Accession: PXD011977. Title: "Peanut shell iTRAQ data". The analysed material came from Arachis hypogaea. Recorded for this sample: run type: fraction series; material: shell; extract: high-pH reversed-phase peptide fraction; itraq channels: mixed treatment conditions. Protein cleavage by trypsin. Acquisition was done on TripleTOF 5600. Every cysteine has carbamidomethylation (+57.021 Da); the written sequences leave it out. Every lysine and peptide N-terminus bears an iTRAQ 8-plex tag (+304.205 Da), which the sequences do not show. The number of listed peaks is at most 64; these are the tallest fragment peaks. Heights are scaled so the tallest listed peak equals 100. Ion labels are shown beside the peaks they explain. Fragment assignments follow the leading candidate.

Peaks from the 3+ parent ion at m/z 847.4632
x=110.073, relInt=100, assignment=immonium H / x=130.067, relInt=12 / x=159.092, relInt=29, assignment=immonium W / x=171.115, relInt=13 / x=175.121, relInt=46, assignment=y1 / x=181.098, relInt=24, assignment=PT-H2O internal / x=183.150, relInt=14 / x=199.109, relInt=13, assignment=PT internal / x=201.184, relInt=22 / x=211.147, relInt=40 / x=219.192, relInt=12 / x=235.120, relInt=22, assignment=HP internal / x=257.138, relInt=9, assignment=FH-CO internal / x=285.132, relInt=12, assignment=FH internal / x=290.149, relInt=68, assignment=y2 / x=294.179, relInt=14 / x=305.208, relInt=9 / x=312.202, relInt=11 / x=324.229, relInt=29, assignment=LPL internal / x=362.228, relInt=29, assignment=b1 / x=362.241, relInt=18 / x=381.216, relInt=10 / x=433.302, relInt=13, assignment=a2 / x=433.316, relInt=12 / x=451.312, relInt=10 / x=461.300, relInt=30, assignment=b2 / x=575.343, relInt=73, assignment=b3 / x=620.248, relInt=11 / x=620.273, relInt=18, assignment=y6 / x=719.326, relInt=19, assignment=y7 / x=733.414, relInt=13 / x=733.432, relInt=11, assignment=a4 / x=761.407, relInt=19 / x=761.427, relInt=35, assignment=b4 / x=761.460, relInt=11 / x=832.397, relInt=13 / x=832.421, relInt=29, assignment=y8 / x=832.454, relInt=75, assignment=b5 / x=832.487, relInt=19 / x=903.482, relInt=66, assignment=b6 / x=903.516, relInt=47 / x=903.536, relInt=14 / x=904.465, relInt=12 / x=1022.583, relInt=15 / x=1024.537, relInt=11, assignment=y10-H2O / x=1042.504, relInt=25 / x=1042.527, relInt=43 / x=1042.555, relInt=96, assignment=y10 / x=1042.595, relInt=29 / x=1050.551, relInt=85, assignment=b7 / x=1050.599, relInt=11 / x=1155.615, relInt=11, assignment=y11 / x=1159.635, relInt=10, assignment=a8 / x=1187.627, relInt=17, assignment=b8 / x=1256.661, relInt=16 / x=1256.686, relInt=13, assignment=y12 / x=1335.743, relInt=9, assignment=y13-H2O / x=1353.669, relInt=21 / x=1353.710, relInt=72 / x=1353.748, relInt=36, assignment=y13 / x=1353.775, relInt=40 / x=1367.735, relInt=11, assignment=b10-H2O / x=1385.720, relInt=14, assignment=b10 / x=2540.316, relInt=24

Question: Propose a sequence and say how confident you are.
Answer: GVNWAAFHPTLPLIVSGADDR
Confidence: secure

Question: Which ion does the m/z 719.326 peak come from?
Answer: At m/z 719.326 the ion is y7, which denotes the last 7 residues (VSGADDR), charge 1+.